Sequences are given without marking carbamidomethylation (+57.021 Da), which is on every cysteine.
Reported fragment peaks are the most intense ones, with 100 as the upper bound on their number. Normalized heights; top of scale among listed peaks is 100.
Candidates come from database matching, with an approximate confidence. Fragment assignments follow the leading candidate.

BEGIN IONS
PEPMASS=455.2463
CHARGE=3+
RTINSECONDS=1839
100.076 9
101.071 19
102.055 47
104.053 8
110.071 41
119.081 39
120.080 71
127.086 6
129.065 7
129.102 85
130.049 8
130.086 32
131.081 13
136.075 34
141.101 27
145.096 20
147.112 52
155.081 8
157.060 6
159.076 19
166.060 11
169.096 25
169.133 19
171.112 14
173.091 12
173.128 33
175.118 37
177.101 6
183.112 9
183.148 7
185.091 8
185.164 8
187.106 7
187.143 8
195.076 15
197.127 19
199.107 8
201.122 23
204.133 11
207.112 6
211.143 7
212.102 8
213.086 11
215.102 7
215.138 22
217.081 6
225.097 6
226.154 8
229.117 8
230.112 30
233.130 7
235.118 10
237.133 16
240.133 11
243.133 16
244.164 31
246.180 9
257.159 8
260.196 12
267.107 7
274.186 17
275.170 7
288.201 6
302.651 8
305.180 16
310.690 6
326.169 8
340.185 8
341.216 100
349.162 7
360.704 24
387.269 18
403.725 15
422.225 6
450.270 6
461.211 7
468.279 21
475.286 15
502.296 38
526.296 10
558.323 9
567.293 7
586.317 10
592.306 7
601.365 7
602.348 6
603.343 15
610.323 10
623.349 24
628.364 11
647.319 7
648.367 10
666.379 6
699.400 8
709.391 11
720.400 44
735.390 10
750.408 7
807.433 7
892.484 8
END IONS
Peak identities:
y1 +K	147.112
y2 +L	260.196
y4 +HE	526.296
y5 +P	623.349
y6 +P	720.400
y6(2+)	360.704
y8 +TA	892.484
b2 +TQ	230.112
y1-H2O	129.102
y1-NH3	130.086
b2-H2O	212.102
b2-NH3	213.086
b3-NH3	326.169
imm Q	101.071
imm E	102.055
imm H	110.071
Best hit: TQLETAPPHELK (0.99)
Matched intensity: 28%
Bonds covered: 7 of 11
From protein: Ubiquitin carboxyl-terminal hydrolase 24 (usp24, A0A671UTA1)
Observed mass: 1362.717 Da

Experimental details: The sample material stems from Sparus aurata. The sample: material: skin mucus; treatment: hypoxia. The protein sample was treated with trypsin for digestion. What were the spectra measured on? Q Exactive.